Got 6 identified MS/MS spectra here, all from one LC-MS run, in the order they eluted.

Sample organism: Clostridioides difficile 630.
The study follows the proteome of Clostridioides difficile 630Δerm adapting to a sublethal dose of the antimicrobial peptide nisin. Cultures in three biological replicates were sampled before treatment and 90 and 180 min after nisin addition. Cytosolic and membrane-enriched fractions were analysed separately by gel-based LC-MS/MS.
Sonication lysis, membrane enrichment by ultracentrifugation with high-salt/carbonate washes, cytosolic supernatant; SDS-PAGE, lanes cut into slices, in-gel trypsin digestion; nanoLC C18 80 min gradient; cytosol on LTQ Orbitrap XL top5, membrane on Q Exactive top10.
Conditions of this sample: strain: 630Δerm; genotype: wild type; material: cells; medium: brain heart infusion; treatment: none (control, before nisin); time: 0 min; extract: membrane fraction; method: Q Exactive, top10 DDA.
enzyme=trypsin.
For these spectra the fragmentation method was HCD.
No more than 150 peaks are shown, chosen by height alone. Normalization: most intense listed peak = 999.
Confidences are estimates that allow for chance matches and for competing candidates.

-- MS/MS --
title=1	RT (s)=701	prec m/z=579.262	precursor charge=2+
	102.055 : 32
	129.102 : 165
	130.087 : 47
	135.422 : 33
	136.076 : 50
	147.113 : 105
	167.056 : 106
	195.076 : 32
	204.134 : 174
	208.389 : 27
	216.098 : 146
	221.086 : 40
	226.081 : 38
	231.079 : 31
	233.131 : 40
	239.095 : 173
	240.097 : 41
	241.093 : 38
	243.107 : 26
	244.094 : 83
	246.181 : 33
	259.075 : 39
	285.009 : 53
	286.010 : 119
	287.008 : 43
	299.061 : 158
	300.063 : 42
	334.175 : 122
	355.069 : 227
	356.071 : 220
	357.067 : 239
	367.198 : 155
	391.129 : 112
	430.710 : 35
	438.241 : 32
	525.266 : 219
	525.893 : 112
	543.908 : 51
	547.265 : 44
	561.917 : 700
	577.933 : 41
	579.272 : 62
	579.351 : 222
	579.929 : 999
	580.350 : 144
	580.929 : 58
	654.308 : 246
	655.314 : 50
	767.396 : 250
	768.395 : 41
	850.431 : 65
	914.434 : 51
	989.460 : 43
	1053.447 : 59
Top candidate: NEM[+15.9949]IESAYGK
Probability correct: 99%
Next best: -
Molecular formula: C48H76N12O19S
Source protein: ABC-type transport system, oligopeptide-family solute-binding protein (appA, Q183A6)
Species: Clostridioides difficile
Measured neutral mass: 1156.509 Da
Stretches of unproven order: N1-E2
Annotated peaks:
| m/z | ion |
|---|---|
| 147.113 | y1 +K |
| 204.134 | y2 +G |
| 367.198 | y3 +Y |
| 438.241 | y4 +A |
| 525.266 | y5 +S |
| 654.308 | y6 +E |
| 767.396 | y7 +I |
| 914.434 | y8 +M[+15.9949] |
| 244.094 | b2 +NE |
| 391.129 | b3 +M[+15.9949] |
| 129.102 | y1-H2O |
| 130.087 | y1-NH3 |
| 850.431 | y8-CH4SO |
| 226.081 | b2-H2O |
| 216.098 | a2 |
| 547.265 | prec-CH4SO++ |
| 102.055 | imm. E |
| 136.076 | imm. Y |
| 655.314 | y6 13C |
| 768.395 | y7 13C |

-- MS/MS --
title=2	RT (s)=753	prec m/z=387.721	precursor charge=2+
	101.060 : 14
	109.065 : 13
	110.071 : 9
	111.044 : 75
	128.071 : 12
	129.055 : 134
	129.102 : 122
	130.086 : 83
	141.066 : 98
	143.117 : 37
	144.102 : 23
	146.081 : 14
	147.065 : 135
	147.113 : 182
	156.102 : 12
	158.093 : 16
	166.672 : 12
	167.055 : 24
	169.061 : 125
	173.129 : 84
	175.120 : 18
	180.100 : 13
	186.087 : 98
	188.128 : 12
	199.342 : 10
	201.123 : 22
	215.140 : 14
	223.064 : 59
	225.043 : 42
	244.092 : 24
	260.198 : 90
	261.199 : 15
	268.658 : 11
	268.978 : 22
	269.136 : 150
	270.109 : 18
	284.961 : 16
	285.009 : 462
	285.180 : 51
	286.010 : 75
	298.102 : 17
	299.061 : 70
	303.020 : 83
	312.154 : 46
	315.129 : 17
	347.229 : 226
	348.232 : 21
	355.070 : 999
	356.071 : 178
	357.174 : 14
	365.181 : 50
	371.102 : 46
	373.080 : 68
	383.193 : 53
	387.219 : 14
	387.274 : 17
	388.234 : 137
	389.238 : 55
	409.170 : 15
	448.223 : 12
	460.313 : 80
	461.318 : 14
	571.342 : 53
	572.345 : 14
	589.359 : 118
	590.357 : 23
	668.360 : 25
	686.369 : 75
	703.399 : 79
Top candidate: ANEISLK
Probability correct: 98%
Next best: -
Molecular formula: C33H59N9O12
Source protein: Penicillin-binding protein with a N-terminal TonB-box (CD630_11480, Q18B08)
Species: Clostridioides difficile
Measured neutral mass: 773.427 Da
Stretches of unproven order: none
Annotated peaks:
| m/z | ion |
|---|---|
| 147.113 | y1 +K |
| 260.198 | y2 +L |
| 347.229 | y3 +S |
| 460.313 | y4 +I |
| 589.359 | y5 +E |
| 703.399 | y6 +N |
| 186.087 | b2 +AN |
| 315.129 | b3 +E |
| 129.102 | y1-H2O |
| 130.086 | y1-NH3 |
| 571.342 | y5-H2O |
| 686.369 | y6-NH3 |
| 169.061 | b2-NH3 |
| 298.102 | b3-NH3 |
| 158.093 | a2 |
| 357.174 | int NEI |
| 261.199 | y2 13C |
| 348.232 | y3 13C |
| 461.318 | y4 13C |
| 572.345 | y5-H2O 13C |
| 590.357 | y5 13C |

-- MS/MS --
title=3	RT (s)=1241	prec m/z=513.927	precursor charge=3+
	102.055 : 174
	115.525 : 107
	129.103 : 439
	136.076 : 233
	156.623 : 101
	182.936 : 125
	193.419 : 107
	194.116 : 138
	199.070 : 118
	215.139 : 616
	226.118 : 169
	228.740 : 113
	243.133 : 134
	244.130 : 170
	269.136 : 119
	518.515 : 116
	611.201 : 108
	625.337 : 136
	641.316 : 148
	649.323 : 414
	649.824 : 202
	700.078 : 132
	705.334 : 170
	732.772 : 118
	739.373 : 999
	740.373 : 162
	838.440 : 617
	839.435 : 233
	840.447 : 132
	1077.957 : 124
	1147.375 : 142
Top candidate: LEDTDKVNSSYLR
Probability correct: 90%
Next best: -
Molecular formula: C65H106N18O25
Source protein: Penicillin-binding protein with a N-terminal TonB-box (CD630_11480, Q18B08)
Species: Clostridioides difficile
Measured neutral mass: 1538.759 Da
Stretches of unproven order: L1-E2, D3-K6, N8-R13
Annotated peaks:
| m/z | ion |
|---|---|
| 739.373 | y6 |
| 838.440 | y7 +V |
| 649.323 | y11++ |
| 243.133 | b2 +LE |
| 705.334 | y12-NH3++ |
| 215.139 | a2 |
| 244.130 | int DK |
| 102.055 | imm. E |
| 136.076 | imm. Y |
| 649.824 | y11++ 13C |
| 740.373 | y6 13C |

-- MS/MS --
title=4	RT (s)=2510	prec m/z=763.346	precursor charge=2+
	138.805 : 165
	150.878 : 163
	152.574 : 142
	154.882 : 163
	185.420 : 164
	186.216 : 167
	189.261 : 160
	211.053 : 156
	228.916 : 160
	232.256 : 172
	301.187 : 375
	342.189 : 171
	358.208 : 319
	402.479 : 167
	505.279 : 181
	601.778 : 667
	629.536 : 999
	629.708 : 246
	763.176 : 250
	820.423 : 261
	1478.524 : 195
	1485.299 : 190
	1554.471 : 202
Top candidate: DSNEM[+15.9949]IESVFGPGK
Probability correct: 90%
Next best: -
Molecular formula: C64H100N16O25S
Measured neutral mass: 1524.677 Da
Stretches of unproven order: D1-I6, E7-V9, P12-K14
Annotated peaks:
| m/z | ion |
|---|---|
| 301.187 | y3 +PGK |
| 358.208 | y4 +G |
| 505.279 | y5 +F |
| 820.423 | y8 +ESV |

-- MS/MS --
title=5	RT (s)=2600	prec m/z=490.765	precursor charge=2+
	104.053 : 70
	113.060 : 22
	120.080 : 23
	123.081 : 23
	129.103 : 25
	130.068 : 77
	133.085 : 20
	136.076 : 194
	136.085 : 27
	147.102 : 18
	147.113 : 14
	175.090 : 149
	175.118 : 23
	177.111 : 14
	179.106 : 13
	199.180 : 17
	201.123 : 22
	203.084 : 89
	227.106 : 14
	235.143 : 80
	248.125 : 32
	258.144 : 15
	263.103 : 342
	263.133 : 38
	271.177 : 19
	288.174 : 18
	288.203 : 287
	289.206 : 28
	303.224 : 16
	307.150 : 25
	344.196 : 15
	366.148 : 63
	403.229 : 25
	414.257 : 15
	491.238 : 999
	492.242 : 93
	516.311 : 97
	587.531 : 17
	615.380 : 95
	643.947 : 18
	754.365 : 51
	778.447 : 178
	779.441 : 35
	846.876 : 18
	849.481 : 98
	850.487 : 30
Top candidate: MAYVIDLR
Probability correct: 99%
Next best: -
Molecular formula: C44H73N11O12S
Source protein: Band 7 domain-containing protein (CD630_08810, Q18A72)
Species: Clostridioides difficile
Measured neutral mass: 979.515 Da
Stretches of unproven order: none
Annotated peaks:
| m/z | ion |
|---|---|
| 175.118 | y1 +R |
| 288.203 | y2 +L |
| 403.229 | y3 +D |
| 516.311 | y4 +I |
| 615.380 | y5 +V |
| 778.447 | y6 +Y |
| 849.481 | y7 +A |
| 203.084 | b2 +MA |
| 366.148 | b3 +Y |
| 271.177 | y2-NH3 |
| 175.090 | a2 |
| 104.053 | imm. M |
| 136.076 | imm. Y |
| 289.206 | y2 13C |
| 850.487 | y7 13C |

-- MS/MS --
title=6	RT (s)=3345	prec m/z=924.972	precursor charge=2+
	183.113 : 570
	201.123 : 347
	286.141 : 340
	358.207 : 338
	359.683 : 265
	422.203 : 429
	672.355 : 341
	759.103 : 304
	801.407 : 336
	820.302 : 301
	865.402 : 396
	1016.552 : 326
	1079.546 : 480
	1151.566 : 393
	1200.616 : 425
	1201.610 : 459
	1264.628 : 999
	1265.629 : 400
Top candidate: VTIGDVNATLENSIAGM[+15.9949]K
Probability correct: 90%
Next best: -
Molecular formula: C77H133N21O29S
Source protein: ABC-type transport system, multidrug-family ATP-binding/permease protein (CD630_10840, Q18AT8)
Species: Clostridioides difficile
Measured neutral mass: 1847.929 Da
Stretches of unproven order: V1-T2, I3-V6, N7-A8, T9-L10, E11-I14, A15-K18
Annotated peaks:
| m/z | ion |
|---|---|
| 422.203 | y4 |
| 865.402 | y8 |
| 1079.546 | y10 +TL |
| 1264.628 | y12 +NA |
| 201.123 | b2 +VT |
| 358.207 | y4-CH4SO |
| 801.407 | y8-CH4SO |
| 1200.616 | y12-CH4SO |
| 183.113 | b2-H2O |
| 286.141 | int IGD |
| 1201.610 | y12-CH4SO 13C |
| 1265.629 | y12 13C |